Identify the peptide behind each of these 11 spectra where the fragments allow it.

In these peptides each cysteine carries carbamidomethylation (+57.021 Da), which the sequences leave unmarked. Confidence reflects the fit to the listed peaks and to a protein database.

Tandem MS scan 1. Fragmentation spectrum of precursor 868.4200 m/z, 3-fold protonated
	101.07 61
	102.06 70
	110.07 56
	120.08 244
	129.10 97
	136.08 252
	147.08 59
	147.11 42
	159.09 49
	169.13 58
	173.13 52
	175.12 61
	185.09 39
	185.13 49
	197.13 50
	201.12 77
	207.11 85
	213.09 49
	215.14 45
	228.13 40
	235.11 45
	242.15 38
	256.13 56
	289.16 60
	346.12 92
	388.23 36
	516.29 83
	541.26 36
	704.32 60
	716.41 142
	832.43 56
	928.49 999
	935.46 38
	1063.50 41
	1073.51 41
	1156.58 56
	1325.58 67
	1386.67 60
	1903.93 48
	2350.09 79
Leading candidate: AYPVSGSFEYLTEDLPDSIQVGGR picked at isotope +3
Conf.: 0.90
Modified residues: none
Monoisotopic mass: 2599.2442 Da
Taxon: Gallus gallus
Order taken from the database: A1-Y2, P3-L15, P16-D17, S18-I19
Identified fragments: 101.07: immonium Q | 102.06: immonium E | 120.08: immonium F | 136.08: immonium Y | 169.13: int PV-CO | 173.13: int SI-CO | 175.12: y1 | 185.09: int PD-CO | 197.13: int PV | 201.12: int SI | 207.11: a2 | 213.09: int PD | 215.14: int LT | 228.13: int QV | 235.11: b2 | 242.15: int IQ | 289.16: y3 | 346.12: int TED | 388.23: y4 | 516.29: y5 | 541.26: int PDSIQ | 716.41: y7 | 928.49: y9

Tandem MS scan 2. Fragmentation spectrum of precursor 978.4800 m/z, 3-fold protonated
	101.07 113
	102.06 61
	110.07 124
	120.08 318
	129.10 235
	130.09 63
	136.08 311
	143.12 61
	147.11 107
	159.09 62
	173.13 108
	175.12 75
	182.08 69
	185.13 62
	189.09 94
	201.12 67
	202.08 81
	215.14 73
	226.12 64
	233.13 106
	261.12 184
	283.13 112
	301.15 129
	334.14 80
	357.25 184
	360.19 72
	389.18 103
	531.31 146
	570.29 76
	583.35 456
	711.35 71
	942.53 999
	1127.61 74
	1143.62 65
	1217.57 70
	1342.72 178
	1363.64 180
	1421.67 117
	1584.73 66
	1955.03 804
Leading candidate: NSVSTVTSDQESQN(deam)IAESLPYVPEPIK
Conf.: 0.55
Other candidates: NSVSTVTSDQESQ(deam)NIAESLPYVPEPIK (confidence 0.15); NSVSTVTSDQ(deam)ESQNIAESLPYVPEPIK (confidence 0.15)
Taxon: Gallus gallus
Identified fragments (top candidate): 101.07: immonium Q | 102.06: immonium E | 129.10: y1-H2O | 130.09: y1-NH3 | 136.08: immonium Y | 147.11: y1 | 173.13: int TV-CO | 185.13: int IA | 189.09: int ST | 201.12: int TV | 202.08: b2 | 233.13: int PY-CO | 261.12: int PY | 301.15: b3 | 357.25: y3 | 360.19: int PYV | 570.29: b6-H2O | 583.35: y5 | 942.53: y8 | 1342.72: y12

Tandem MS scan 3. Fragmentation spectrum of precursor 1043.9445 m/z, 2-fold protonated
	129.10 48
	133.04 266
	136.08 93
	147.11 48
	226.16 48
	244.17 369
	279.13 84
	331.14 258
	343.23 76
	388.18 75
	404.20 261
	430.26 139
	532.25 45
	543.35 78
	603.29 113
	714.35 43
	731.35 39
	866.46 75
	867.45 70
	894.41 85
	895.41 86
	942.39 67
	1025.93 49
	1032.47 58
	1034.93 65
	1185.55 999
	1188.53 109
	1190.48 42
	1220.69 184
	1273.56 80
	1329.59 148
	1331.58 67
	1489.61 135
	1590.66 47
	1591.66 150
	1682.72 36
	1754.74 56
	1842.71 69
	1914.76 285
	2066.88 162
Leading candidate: GLCYTCGSPGHYQAQCPK picked at isotope +3
Conf.: 0.99
Modified residues: only the fixed ones
Monoisotopic mass: 2082.8710 Da
Order taken from the database: G1-C3, G7-S8, P9-H11
Identified fragments: 129.10: y1-H2O | 133.04: immonium C(cam) | 136.08: immonium Y | 147.11: y1 | 226.16: y2-H2O | 244.17: y2 | 331.14: b3 | 404.20: y3 | 532.25: y4 | 603.29: y5 | 731.35: y6 | 894.41: y7 | 895.41: y7 isotope | 1185.55: y10 | 1190.48: b11 | 1329.59: y12 | 1489.61: y13 | 1590.66: y14 | 1591.66: y14 isotope

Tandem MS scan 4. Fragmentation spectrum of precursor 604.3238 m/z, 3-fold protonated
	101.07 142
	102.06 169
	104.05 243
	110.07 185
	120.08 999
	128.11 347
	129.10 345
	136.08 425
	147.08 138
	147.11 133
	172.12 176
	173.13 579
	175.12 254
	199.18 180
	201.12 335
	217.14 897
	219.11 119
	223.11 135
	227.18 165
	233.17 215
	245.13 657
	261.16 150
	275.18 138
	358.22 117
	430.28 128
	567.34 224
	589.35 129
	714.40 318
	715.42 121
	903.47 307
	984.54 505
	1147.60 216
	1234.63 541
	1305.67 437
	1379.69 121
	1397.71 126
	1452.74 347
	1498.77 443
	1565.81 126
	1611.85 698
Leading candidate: MLIFASYGNVFHAIAR picked at isotope +1
Conf.: 0.99
Modified residues: none
Monoisotopic mass: 1808.9396 Da
Order taken from the database: M1-L2, G8-V10, A13-A15
Identified fragments: 104.05: immonium M | 110.07: immonium H | 120.08: immonium F | 136.08: immonium Y | 175.12: y1 | 199.18: int LI-CO | 217.14: a2 | 219.11: int FA | 227.18: int LI | 233.17: int IF-CO | 245.13: b2 | 261.16: int IF | 358.22: b3 | 430.28: y4 | 567.34: y5 | 714.40: y6 | 984.54: y9 | 1147.60: y10 | 1234.63: y11 | 1305.67: y12 | 1452.74: y13 | 1565.81: y14

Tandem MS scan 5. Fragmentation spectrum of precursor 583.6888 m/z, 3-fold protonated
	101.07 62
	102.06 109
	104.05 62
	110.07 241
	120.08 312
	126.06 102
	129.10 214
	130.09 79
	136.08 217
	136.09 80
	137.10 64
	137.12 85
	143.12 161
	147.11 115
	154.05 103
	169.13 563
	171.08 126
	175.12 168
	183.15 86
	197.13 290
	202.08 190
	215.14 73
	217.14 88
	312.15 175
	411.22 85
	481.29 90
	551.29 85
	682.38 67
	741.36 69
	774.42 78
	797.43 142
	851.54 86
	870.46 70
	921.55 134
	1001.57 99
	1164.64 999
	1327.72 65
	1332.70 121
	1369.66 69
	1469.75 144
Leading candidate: LPLPVHGSAGLILPTQK(+8)
Conf.: 0.55
Other candidates: ARLVHPGVAEVVFVKK (confidence 0.10)
Identified fragments (top candidate): 101.07: immonium Q | 110.07: immonium H | 137.12: y1-H2O | 183.15: a2 | 481.29: y4

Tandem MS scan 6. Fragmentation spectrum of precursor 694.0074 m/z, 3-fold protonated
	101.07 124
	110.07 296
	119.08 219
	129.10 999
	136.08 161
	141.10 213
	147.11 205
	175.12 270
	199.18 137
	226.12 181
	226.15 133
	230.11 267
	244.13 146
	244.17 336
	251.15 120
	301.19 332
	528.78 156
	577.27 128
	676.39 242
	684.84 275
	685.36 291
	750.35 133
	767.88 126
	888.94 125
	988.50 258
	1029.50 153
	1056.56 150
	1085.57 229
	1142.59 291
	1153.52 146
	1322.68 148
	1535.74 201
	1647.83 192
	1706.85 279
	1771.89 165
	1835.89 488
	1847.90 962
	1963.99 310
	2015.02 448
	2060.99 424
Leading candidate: DKEAEKPKPDEYDM(ox)IVR picked at isotope +1
Conf.: 0.60
Identified fragments: 136.08: immonium Y | 175.12: y1 | 226.12: b2-H2O | 244.13: b2 | 577.27: y9++ | 1153.52: y9 | 1706.85: y14 | 1771.89: y15-CH4SO | 1835.89: y15 | 1963.99: y16

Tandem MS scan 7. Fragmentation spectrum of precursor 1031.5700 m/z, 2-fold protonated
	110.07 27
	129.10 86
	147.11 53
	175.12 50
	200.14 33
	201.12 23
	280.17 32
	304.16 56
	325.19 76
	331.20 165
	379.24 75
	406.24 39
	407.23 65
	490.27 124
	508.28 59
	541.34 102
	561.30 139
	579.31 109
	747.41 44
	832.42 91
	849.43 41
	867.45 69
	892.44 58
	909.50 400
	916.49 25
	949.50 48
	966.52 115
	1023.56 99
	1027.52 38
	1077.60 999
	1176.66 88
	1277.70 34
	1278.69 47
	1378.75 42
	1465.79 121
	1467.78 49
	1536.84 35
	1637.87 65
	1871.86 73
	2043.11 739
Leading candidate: QPVVTASTTVPAPPSSPLPSK picked at isotope +1
Conf.: 0.99
Modified residues: none
Monoisotopic mass: 2060.1154 Da
Taxon: Gallus gallus
Order taken from the database: Q1-V3, P11-A12, P13-S16, P17-L18, P19-S20
Identified fragments: 129.10: y1-H2O | 147.11: y1 | 201.12: int VT | 325.19: b3 | 331.20: y3 | 406.24: b4-H2O | 407.23: b4-NH3 | 508.28: b5-NH3 | 541.34: y5 | 579.31: b6-NH3 | 867.45: b9-H2O | 909.50: y9 | 966.52: b10-H2O | 1077.60: y11 | 1176.66: y12 | 1277.70: y13 | 1378.75: y14 | 1465.79: y15 | 1536.84: y16 | 1637.87: y17

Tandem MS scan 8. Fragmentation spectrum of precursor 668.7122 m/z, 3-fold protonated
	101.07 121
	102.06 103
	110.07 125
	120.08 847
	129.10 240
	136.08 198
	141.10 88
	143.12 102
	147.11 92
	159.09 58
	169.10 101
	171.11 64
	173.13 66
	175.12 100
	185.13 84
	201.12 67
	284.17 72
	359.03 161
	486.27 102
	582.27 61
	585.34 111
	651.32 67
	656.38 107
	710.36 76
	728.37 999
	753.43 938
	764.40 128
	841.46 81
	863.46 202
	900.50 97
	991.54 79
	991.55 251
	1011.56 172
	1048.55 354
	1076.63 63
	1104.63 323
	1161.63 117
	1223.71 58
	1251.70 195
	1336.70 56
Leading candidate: DGSLER(+10)PLLLFPAVAMVR(+10)
Conf.: 0.90
Modified residues: a heavy SILAC label on R6 and a heavy SILAC label on R18
Monoisotopic mass: 2003.1141 Da
Order taken from the database: D1-L9, A15-V17
Identified fragments: 102.06: immonium E | 120.08: immonium F | 141.10: int PA-CO | 143.12: int AV-CO | 169.10: int PA | 171.11: int AV | 173.13: int SL-CO | 185.13: y1 | 201.12: int SL | 486.27: y4 | 585.34: y5 | 656.38: y6 | 753.43: y7 | 900.50: y8 | 991.55: b9 | 1076.63: a10 | 1104.63: b10 | 1223.71: a11 | 1251.70: b11

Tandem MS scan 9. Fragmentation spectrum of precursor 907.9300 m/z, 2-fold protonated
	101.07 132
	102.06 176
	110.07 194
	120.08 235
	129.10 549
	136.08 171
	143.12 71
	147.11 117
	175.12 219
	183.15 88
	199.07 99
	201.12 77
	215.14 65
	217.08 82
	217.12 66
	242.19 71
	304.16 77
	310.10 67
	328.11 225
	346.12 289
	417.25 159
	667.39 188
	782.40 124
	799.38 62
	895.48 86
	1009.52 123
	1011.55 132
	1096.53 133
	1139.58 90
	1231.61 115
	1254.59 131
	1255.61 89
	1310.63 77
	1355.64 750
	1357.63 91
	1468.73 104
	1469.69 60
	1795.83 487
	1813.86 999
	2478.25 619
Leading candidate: ESEITDEDIDHILER picked at isotope +1
Conf.: 0.99
Modified residues: none
Monoisotopic mass: 1812.8378 Da
Taxon: Gallus gallus
Order taken from the database: E1-S2, E7-D8, H11-I12
Identified fragments: 102.06: a1 | 110.07: immonium H | 175.12: y1 | 199.07: b2-H2O | 217.08: b2 | 304.16: y2 | 328.11: b3-H2O | 346.12: b3 | 417.25: y3 | 667.39: y5 | 782.40: y6 | 799.38: y13++ | 895.48: y7 | 1139.58: y9 | 1254.59: y10 | 1355.64: y11 | 1468.73: y12

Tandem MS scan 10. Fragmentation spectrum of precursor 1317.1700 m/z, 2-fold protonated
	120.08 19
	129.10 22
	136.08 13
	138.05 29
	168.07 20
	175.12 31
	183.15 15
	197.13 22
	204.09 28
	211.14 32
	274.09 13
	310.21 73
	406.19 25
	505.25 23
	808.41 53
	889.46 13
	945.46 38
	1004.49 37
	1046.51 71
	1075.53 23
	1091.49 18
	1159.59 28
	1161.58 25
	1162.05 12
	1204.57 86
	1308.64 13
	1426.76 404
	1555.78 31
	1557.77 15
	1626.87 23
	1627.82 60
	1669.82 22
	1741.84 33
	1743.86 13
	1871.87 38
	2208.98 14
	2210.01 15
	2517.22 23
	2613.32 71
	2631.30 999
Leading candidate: LPVLSSYEDAEPGLITHGFVVCAR picked at isotope +3
Conf.: 0.99
Modified residues: only the fixed ones
Monoisotopic mass: 2629.3210 Da
Taxon: Gallus gallus
Order taken from the database: L4-E8, P12-L14, G18-V20, C22-A23
Identified fragments: 120.08: immonium F | 136.08: immonium Y | 175.12: y1 | 183.15: a2 | 197.13: int PV | 211.14: b2 | 310.21: b3 | 406.19: y3 | 505.25: y4 | 808.41: y7 | 889.46: b8 | 945.46: y8 | 1004.49: b9 | 1046.51: y9 | 1075.53: b10 | 1159.59: y10 | 1204.57: b11 | 1426.76: y13 | 1555.78: y14 | 1626.87: y15 | 1741.84: y16 | 2517.22: y23

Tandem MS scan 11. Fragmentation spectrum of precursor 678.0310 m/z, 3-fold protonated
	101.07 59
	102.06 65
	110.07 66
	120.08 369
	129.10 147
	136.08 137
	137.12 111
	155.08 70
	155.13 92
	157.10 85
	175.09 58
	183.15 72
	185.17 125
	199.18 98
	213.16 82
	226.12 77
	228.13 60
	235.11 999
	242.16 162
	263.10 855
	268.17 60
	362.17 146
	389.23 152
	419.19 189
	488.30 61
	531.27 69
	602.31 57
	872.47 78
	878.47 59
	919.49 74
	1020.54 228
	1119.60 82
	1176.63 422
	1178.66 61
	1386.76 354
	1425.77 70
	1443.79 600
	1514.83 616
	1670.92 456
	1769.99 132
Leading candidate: DFVGVAGPLGVTHFFVFSK(+8)
Conf.: 0.99
Modified residues: a heavy SILAC label on K19
Monoisotopic mass: 2031.0709 Da
Taxon: Gallus gallus
Order taken from the database: D1-F2, P8-L9, H13-F15
Identified fragments: 110.07: immonium H | 120.08: immonium F | 129.10: int VG-CO | 137.12: y1-H2O | 155.08: int GP | 155.13: y1 | 157.10: int VG | 226.12: int AGP | 228.13: int GVA | 235.11: a2 | 242.16: y2 | 263.10: b2 | 268.17: int GPL | 362.17: b3 | 389.23: y3 | 419.19: b4 | 488.30: y4 | 531.27: int HFFV | 919.49: y7 | 1020.54: y8 | 1119.60: y9 | 1176.63: y10 | 1386.76: y12 | 1425.77: y13-H2O | 1443.79: y13 | 1514.83: y14 | 1670.92: y16 | 1769.99: y17

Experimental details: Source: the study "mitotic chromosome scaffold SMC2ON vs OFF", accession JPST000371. Source organism: Gallus gallus. The sample was digested using trypsin. Spectrometer: LTQ Orbitrap Velos.